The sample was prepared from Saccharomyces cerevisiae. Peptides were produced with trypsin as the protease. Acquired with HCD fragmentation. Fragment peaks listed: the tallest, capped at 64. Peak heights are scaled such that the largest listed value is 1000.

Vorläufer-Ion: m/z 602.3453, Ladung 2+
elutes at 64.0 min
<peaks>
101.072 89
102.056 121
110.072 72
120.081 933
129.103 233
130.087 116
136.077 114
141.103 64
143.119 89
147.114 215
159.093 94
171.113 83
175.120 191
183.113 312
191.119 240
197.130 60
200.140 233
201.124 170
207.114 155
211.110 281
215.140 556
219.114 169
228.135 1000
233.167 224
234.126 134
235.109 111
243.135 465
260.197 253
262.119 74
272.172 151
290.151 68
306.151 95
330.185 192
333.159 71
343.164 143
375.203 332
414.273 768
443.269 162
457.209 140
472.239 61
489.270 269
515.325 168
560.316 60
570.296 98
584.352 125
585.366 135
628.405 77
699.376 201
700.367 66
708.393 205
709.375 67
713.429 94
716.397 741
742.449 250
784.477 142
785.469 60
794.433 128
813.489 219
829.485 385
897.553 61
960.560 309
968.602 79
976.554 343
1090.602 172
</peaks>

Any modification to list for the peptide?
No, nothing to report.

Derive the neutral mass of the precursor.
Using (m/z − 1.00728) × 2, the mass is 1202.676 Da.

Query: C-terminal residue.
K = lysine.

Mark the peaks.
b(2) 228.135
Imm-F 120.081
y(6) 716.397
y(7) 829.485
y(8) 976.554
b(3) 375.203
b(2)-NH3 211.110
y(4) 489.270
y(2) 260.197
a(2) 200.140
y(1)-H2O 129.103
y(1) 147.114
y(6)-NH3 699.376
y(9) 1090.602
internal IND 343.164
internal NIND 457.209
internal NF-CO 234.126
y(1)-NH3 130.087
internal NF 262.119
y(4)-NH3 472.239

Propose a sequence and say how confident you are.
- LNFININDLK - 0.99

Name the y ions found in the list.
y1, y2, y4, y6, y7, y8 and y9.

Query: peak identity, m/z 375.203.
m/z 375.203, ion b(3), the first 3 residues (LNF), charge 1+.

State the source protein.
Mitochondrial distribution and morphology protein 32 (MDM32, Q12171), residues 398 to 407.

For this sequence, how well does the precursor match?
The m/z should be 602.3402 in theory, so the error is +8.4 ppm.